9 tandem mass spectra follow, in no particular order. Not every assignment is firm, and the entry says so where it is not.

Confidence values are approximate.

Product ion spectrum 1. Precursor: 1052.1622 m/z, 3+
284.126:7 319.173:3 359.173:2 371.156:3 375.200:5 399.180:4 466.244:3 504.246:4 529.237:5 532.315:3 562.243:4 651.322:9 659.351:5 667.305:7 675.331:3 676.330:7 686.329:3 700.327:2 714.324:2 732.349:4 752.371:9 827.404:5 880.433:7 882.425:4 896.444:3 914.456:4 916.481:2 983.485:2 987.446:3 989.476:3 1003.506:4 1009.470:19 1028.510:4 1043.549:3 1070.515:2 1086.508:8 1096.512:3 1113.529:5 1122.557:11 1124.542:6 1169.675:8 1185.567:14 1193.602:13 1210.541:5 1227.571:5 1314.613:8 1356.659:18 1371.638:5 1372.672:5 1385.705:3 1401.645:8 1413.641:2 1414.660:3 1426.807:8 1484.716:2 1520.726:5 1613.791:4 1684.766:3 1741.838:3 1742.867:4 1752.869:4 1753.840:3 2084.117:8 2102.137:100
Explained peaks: 1086.508 (b21^2), 667.305 (y6), 375.200 (y4), 504.246 (y5), 1414.660 (b14), 896.444 (y8), 1070.515 (y10), 983.485 (y9)
Putative peptide: (cam)-FGASISGSHVAIDDIEGAWNSSTKYEGGNK (20%); else FGASISGSH(cam)VAIDDIEGAWNSSTKYEGGNK (10%)
Too few site-determining ions to place the modification firmly.

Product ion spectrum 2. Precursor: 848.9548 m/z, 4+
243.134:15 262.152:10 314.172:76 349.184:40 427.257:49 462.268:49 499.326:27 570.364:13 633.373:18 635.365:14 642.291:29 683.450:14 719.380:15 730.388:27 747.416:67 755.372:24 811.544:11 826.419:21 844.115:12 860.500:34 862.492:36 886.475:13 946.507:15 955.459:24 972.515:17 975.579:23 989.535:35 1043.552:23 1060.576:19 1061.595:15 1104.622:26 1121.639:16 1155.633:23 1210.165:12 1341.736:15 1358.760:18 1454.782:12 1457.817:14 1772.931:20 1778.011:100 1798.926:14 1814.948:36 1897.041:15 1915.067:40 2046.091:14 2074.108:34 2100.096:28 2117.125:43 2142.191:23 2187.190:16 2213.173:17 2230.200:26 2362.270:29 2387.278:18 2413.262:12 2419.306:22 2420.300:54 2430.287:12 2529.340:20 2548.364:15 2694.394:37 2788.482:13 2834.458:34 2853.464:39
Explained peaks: 1778.011 (y17), 314.172 (b3), 2420.300 (y23 isotope), 427.257 (b4), 1915.067 (y18), 2694.394 (y25), 2834.458 (y27-H2O), 2362.270 (y22), 499.326 (y5), 2142.191 (y20), 1155.633 (y11), 2419.306 (y23), 2529.340 (y24-H2O), 719.380 (y14-NH3^2), 1897.041 (y18-H2O), 683.450 (y7), 2788.482 (y27-CH4SO), 570.364 (y6), 1210.165 (y23^2), 1454.782 (y14), 811.544 (y8)
Putative peptide: AIELLGTM(ox)QGGYNIHPLIDALDNDKLAPIAAK with an M+1 precursor (90%)
Formula: C151H247N39O47S | Matched intensity: 39%

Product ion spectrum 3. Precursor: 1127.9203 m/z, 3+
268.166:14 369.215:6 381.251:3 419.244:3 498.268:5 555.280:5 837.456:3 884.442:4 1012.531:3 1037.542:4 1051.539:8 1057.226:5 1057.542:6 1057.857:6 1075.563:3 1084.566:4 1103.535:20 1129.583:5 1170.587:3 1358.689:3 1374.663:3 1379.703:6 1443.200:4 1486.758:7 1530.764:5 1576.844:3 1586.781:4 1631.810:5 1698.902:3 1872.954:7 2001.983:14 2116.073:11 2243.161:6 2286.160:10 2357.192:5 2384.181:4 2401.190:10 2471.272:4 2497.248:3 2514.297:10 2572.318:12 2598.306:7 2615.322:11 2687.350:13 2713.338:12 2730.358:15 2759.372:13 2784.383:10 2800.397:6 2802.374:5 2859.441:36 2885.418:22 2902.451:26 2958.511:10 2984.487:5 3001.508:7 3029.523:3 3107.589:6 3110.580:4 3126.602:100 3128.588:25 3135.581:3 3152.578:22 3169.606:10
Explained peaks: 2902.451 (y26), 3152.578 (y29-NH3), 2885.418 (y26-NH3), 1103.535 (y10), 2730.358 (y24), 2001.983 (y18), 268.166 (internal VPA), 2713.338 (y24-NH3), 2615.322 (y23), 2286.160 (y20), 2784.383 (y25-NH3), 3169.606 (y29), 2401.190 (y21), 2514.297 (y22), 1872.954 (y17), 2598.306 (y23-NH3), 3001.508 (y27), 369.215 (internal PAVT), 1530.764 (y14), 1631.810 (y15), 555.280 (internal PAVTAD), 2984.487 (y27-NH3), 1443.200 (y26-NH3^2), 2384.181 (y21-NH3), 1374.663 (y12), 419.244 (y3), 2497.248 (y22-NH3), 381.251 (b4)
Putative peptide: IVPAVTADTLDK(carb)IEQLTGVRDPAGVAC(cam)EPFR (75%)

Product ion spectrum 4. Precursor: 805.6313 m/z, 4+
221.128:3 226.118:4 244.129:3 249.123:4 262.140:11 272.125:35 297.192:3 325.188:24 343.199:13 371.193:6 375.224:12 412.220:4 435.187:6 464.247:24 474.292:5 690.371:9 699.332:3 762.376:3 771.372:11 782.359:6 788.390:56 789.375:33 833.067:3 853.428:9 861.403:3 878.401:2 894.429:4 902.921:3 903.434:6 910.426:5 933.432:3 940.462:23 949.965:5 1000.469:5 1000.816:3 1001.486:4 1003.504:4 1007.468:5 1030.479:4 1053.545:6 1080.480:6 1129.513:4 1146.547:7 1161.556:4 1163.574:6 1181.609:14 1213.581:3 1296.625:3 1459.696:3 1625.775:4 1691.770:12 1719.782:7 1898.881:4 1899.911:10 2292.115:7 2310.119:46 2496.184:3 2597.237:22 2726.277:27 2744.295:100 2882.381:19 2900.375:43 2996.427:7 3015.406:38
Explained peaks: nothing assigned
Putative peptide: unidentified

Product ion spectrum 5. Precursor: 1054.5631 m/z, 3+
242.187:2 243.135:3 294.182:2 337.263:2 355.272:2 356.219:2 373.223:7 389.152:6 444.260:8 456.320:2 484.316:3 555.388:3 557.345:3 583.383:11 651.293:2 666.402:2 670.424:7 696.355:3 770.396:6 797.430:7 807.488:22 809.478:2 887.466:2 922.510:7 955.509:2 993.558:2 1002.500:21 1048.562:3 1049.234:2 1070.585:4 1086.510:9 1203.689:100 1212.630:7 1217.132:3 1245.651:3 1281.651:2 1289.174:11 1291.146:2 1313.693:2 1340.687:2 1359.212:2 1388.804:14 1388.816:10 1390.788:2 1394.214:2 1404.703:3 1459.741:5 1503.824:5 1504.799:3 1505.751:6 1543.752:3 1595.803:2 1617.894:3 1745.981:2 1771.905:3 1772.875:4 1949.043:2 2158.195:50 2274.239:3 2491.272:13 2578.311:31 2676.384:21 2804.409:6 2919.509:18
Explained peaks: 1203.689 (y11), 2158.195 (y20), 807.488 (y7), 2676.384 (y25), 1002.500 (b9), 1388.804 (y13), 583.383 (b5), 1289.174 (y24^2), 444.260 (y4), 670.424 (b6), 922.510 (y8), 1212.630 (b11), 373.223 (y3), 1503.824 (y14), 1459.741 (y27^2), 1070.585 (y20-H2O^2), 555.388 (a5), 243.135 (internal LE), 557.345 (y5), 1771.905 (b16), 1245.651 (b23^2), 484.316 (b4), 1217.132 (y22^2), 1543.752 (b14), 993.558 (y9), 242.187 (b2), 1745.981 (y16), 1394.214 (b26^2), 887.466 (b8), 337.263 (b3-H2O), 355.272 (b3), 1313.693 (b12), 356.219 (internal ILE), 456.320 (a4), 666.402 (y12^2)
Putative peptide: KILEVSGC(cam)DPLTTELDGKPLADHLLAPTR with an M+2 precursor (99%)
Formula: C138H231N37O45S | Matched intensity: 69% | From protein: Phosphoribosylformylglycinamidine cyclo-ligase (purM, A0ABD0BSN4) | Protein positions: 199-227

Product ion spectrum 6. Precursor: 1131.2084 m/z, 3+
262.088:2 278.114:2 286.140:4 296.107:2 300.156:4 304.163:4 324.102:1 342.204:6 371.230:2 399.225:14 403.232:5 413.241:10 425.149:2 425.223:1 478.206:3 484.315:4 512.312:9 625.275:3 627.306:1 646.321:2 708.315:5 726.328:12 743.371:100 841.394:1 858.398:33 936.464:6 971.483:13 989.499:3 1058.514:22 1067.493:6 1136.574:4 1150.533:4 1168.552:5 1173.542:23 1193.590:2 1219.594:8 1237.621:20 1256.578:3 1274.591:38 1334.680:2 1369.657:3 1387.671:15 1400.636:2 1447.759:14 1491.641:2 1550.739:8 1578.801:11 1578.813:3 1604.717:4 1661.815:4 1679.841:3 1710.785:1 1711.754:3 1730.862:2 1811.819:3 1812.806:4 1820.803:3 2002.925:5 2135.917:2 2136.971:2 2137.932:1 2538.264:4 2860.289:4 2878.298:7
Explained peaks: 743.371 (y6), 1274.591 (y11), 858.398 (y7), 1173.542 (y10), 1058.514 (y9), 1237.621 (b12), 1387.671 (y12), 399.225 (internal LDAV), 1447.759 (b14), 971.483 (y8), 1578.801 (b15), 413.241 (b4), 512.312 (b5), 1550.739 (y13), 2878.298 (y25), 342.204 (b3), 403.232 (y3), 2002.925 (b18), 286.140 (internal DAV), 484.315 (a5), 300.156 (internal LDA), 1136.574 (b11), 304.163 (y2), 2860.289 (y25-H2O), 1256.578 (y11-H2O), 625.275 (internal PAGHDF), 1369.657 (y12-H2O), 1679.841 (b16), 989.499 (b10), 478.206 (internal PAGHD), 1811.819 (y15), 646.321 (y5), 425.149 (internal TC(cam)Y), 1334.680 (b13), 262.088 (internal TC(cam)), 296.107 (internal C(cam)Y-CO), 1710.785 (y14), 324.102 (internal C(cam)Y)
Putative peptide: ILDAVPAGHDFTPLMTC(cam)YLTDSLDPNEVER with an M+2 precursor (99%)
Formula: C148H229N37O50S2 | Matched intensity: 82% | From protein: Dihydroorotase (pyrC, A0ABD0BKY9) | Protein positions: 63-92

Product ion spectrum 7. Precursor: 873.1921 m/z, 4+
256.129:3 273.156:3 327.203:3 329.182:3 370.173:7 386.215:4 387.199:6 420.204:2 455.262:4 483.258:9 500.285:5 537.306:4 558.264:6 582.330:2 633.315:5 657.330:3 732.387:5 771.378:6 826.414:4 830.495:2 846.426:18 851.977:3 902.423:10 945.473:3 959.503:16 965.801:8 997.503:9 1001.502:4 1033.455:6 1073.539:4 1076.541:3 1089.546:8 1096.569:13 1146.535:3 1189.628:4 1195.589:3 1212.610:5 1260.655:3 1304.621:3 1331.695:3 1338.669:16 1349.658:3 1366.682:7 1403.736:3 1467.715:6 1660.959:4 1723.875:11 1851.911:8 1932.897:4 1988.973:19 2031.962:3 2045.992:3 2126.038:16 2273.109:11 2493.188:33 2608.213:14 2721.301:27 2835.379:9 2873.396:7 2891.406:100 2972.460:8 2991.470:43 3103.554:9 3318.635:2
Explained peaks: 2891.406 (y26), 2493.188 (y22), 2721.301 (y24), 1988.973 (y18), 846.426 (y7), 2126.038 (y19), 959.503 (y8), 1338.669 (y12), 2608.213 (y23), 1096.569 (y9), 2273.109 (y20), 997.503 (y27^3), 483.258 (b4-NH3), 3103.554 (y28), 2972.460 (y27-H2O), 1851.911 (y17), 370.173 (b3-NH3), 2873.396 (y26-H2O), 387.199 (b3), 1467.715 (y13), 500.285 (b4), 633.315 (y5), 732.387 (y6), 826.414 (y15^2), 329.182 (internal TNL), 273.156 (b2), 1076.541 (b19^2), 327.203 (internal NLV), 945.473 (y25^3), 1304.621 (y23^2), 256.129 (b2-NH3), 420.204 (y3), 582.330 (b5-NH3), 3318.635 (y30)
Putative peptide: (carb)-KTNLVGLLDGYFHHEAAIEGGQHLNVNVMNR (55%); else K(carb)TNLVGLLDGYFHHEAAIEGGQHLNVNVMNR (35%)
Too few site-determining ions to place the modification firmly.

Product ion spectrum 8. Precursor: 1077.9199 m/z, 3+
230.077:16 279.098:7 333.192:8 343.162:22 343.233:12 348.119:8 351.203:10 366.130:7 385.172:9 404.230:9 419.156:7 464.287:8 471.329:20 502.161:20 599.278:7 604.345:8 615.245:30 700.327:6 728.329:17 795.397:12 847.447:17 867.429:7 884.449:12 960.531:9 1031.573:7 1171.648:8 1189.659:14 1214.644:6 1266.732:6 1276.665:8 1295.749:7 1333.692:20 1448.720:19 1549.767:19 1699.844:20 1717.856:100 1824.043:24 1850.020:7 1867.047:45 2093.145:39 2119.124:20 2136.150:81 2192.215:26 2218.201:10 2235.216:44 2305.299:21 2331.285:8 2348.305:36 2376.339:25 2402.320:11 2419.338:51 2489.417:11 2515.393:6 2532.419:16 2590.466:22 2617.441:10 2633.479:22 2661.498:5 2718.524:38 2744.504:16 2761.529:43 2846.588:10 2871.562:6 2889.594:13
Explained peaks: 2136.150 (y19), 2419.338 (y22), 1867.047 (y16), 2235.216 (y20), 2761.529 (y26), 2348.305 (y21), 343.162 (b3), 2633.479 (y24), 471.329 (y4), 2119.124 (y19-NH3), 2532.419 (y23), 230.077 (b2), 2744.504 (y26-NH3), 2889.594 (y27), 795.397 (b8-H2O), 884.449 (b9), 343.233 (y3), 2402.320 (y22-NH3), 2218.201 (y20-NH3), 2331.285 (y21-NH3), 867.429 (b9-NH3), 1850.020 (y16-NH3), 599.278 (b6), 700.327 (b7), 2871.562 (y27-H2O)
Putative peptide: NDLQGATLAIVPGDPERVEK(carb)IAALMDKPVK (30%)

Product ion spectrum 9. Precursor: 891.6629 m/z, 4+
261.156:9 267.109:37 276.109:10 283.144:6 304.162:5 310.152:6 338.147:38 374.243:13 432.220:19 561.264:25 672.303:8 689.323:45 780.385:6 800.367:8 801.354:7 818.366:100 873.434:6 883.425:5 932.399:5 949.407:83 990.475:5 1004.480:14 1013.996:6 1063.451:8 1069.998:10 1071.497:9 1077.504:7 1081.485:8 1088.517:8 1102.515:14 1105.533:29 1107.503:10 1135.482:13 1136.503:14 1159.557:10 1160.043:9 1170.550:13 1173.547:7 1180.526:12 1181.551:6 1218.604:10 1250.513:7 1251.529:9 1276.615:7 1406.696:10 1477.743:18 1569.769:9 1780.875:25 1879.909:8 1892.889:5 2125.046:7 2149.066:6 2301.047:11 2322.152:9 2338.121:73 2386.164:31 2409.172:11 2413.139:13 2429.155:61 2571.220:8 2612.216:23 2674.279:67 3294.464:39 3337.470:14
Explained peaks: 818.366 (y6), 949.407 (y7), 2429.155 (b22), 689.323 (y5), 561.264 (y4), 432.220 (y3), 3337.470 (y28), 1135.482 (y8), 374.243 (b3), 1251.529 (y21-NH3^2), 1250.513 (y9), 304.162 (y2)
Putative peptide: ILFYTGVNHK(carb)IGEVHDGAATM(ox)DWMEQEQER (30%)

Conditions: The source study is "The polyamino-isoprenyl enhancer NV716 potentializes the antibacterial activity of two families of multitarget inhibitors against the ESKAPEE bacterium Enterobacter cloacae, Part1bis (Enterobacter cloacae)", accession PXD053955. The sample analysed here came from Enterobacter cloacae. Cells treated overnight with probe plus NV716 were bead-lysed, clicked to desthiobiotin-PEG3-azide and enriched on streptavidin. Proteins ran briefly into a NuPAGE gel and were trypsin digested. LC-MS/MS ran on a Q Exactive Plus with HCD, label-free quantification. The enzyme used for digestion was trypsin. Measurements were performed with Q Exactive Plus as the instrument. Multiply charged fragments may be listed at their singly charged m/z, since the data were charge-deconvoluted.